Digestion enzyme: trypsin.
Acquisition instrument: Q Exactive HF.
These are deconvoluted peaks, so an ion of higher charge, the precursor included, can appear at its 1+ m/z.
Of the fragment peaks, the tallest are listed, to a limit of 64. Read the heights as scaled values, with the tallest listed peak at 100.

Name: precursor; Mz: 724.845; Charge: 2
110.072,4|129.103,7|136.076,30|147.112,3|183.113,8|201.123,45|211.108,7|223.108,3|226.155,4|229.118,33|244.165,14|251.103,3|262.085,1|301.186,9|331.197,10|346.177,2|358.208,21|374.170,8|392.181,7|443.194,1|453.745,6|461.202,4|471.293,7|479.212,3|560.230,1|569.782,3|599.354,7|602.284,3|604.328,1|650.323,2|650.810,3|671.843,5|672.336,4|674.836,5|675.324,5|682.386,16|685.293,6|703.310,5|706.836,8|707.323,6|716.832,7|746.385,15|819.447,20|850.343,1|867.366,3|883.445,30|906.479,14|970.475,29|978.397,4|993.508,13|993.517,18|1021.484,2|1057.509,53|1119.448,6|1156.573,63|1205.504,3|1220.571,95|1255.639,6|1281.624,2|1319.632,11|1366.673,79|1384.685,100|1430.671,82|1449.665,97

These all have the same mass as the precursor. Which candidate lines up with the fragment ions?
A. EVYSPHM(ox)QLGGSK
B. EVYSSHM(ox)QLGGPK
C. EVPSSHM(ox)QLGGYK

EVYSSHM(ox)QLGGPK (B). The b and y ions that match come to 8 for A, 18 for B and 4 for C.

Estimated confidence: 99%
Marked peaks:
- 1220.571: y(11)
- 1156.573: y(11)-CH4SO
- 1057.509: y(10)
- 201.123: a(2)
- 229.118: b(2)
- 136.076: Imm-Y
- 883.445: y(8)
- 970.475: y(9)
- 358.208: y(4)
- 819.447: y(8)-CH4SO
- 682.386: y(7)-CH4SO
- 746.385: y(7)
- 906.479: y(9)-CH4SO
- 244.165: y(2)
- 993.508: y(10)-CH4SO
- 1319.632: y(12)
- 301.186: y(3)
- 374.170: b(3)-H2O
- 471.293: y(5)
- 392.181: b(3)
- 211.108: b(2)-H2O
- 129.103: y(1)-H2O
- 599.354: y(6)
- 685.293: b(6)-H2O
- 1255.639: y(12)-CH4SO
- 703.310: b(6)
- 226.155: y(2)-H2O
- 110.072: Imm-H
- 461.202: b(4)-H2O
- 978.397: b(8)
- 147.112: y(1)
- 251.103: int(YS)
- 479.212: b(4)
- 223.108: int(YS-CO)
- 850.343: b(7)